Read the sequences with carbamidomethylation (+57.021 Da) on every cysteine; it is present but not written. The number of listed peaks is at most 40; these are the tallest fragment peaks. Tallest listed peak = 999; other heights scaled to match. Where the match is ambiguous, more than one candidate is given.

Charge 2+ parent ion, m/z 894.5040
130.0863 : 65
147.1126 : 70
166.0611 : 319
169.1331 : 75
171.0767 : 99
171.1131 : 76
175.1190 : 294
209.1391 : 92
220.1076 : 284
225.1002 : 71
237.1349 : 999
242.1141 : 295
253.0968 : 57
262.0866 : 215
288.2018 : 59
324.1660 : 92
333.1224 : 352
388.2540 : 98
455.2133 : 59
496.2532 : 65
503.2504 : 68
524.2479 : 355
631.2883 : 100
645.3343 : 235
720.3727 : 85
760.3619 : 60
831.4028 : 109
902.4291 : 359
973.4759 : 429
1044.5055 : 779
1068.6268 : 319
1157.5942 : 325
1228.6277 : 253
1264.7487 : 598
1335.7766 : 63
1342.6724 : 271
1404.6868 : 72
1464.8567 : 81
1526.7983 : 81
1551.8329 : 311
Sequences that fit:
- VHSEAPVPVEELIAAVK | strong, 90%
Chemical formula: C81H134N20O25 | Error: +5.9 ppm | Explained intensity: 38% | Order not fixed by the main ion series: V1-H2, P6-V7, P8-I13, A14-V16
Ions assigned: 130.0863 y1-NH3, 147.1126 y1, 209.1391 a2, 237.1349 b2, 324.1660 b3, 388.2540 y4, 455.2133 int(PVEE), 496.2532 a5, 524.2479 b5, 720.3727 b7, 1068.6268 y10, 1264.7487 y12, 1335.7766 y13, 1551.8329 y15
Probably co-isolated: TCALNALAAAADAAGGVDR [z=2] - 175.1190 y1, 262.0866 b2, 333.1224 b3, 631.2883 b6, 645.3343 y7, 760.3619 y8, 902.4291 y10, 1044.5055 y12, 1157.5942 y13, 1228.6277 y14, 1342.6724 y15, 1526.7983 y17

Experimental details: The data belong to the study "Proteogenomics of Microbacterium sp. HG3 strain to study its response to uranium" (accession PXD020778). The sample was sourced from Microbacterium sp. The sample: strain: HG3. Digestion enzyme: trypsin. Source instrument: Q Exactive HF.